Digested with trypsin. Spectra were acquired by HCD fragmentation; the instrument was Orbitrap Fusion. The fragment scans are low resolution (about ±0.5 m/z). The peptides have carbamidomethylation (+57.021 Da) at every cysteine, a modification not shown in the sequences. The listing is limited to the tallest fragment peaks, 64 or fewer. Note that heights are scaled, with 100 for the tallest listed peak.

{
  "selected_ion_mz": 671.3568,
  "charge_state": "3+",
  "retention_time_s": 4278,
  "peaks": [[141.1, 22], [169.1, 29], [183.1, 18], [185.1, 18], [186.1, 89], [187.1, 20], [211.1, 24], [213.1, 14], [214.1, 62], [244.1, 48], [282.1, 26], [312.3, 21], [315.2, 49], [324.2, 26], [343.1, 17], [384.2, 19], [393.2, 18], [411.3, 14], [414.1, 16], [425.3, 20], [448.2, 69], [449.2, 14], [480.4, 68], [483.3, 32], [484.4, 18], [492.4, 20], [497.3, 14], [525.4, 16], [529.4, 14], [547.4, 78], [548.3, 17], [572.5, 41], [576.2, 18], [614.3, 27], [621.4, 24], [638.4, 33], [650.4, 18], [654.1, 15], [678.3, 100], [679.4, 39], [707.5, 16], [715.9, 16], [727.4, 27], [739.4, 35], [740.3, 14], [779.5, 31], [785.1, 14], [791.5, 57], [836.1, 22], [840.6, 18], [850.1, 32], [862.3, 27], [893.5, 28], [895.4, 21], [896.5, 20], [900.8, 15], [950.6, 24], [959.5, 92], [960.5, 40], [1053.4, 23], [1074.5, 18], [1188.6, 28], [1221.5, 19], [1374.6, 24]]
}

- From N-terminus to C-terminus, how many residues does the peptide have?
  The peptide has 19 residues.

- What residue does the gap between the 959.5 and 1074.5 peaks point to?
  The residue matching the gap of 115.0 is aspartate (D), residue mass 115.0.

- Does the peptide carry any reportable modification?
  No, none.

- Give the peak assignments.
  y(2) +PK	244.1
y(8)	862.3
y(9) +P	959.5
y(9) 2+	480.4
y(10) +D	1074.5
y(11) +N	1188.6
y(13) +SV	1374.6
b(2) +NV	214.1
b(3) +T	315.2
b(5) +PL	525.4
b(6) +L	638.4
y(4)-H2O	414.1
y(16)-H2O 2+	840.6
b(6)-NH3	621.4
b(7)-H2O	707.5
a(2)	186.1
a(4)	384.2
a(5)	497.3
y(9) isotope	960.5

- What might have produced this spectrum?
  NVTPLLSVNDPSLMVGMPK
Certainty: 0.99

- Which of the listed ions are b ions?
  b2, b3, b5 and b6.